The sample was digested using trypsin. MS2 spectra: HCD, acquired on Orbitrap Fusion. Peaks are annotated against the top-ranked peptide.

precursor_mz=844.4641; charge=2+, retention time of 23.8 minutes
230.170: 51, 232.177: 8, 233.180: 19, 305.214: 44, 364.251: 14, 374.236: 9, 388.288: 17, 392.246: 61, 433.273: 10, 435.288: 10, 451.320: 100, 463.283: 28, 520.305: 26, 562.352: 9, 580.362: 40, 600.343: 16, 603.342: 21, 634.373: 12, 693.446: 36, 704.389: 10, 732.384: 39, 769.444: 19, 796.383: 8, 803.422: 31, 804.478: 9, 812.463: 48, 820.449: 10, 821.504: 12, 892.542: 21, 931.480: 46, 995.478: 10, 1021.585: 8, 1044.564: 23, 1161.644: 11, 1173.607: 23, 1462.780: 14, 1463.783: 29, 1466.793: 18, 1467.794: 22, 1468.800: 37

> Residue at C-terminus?
Lysine, symbol K.

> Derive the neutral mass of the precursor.
The expression (m/z − 1.00728) × 2 evaluates to 1686.914 Da.

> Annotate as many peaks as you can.
451.320: y1 +K(tmtpro); 580.362: y2 +E; 693.446: y3 +L; 821.504: y4 +Q; 892.542: y5 +A; 1021.585: y6 +E; 392.246: b1 +(tmtpro)-S; 463.283: b2 +A; 520.305: b3 +G; 796.383: b5 +M(ox)E; 995.478: b7 +AQ; 562.352: y2-18; 804.478: y4-17; 1161.644: y8-64; 603.342: b4-64; 732.384: b5-64; 803.422: b6-64; 931.480: b7-64; 1044.564: b8-64; 1173.607: b9-64; 364.251: a1; 435.288: a2; 812.463: p-64^2; 305.214: intact tag

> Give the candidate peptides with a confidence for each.
(tmtpro)-SAGM(ox)EAQLEK(tmtpro), 99%

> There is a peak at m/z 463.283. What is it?
It is b2 at m/z 463.283: the first 2 residues (SA), charge 1+.

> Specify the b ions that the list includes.
b1, b2, b3, b5 and b7.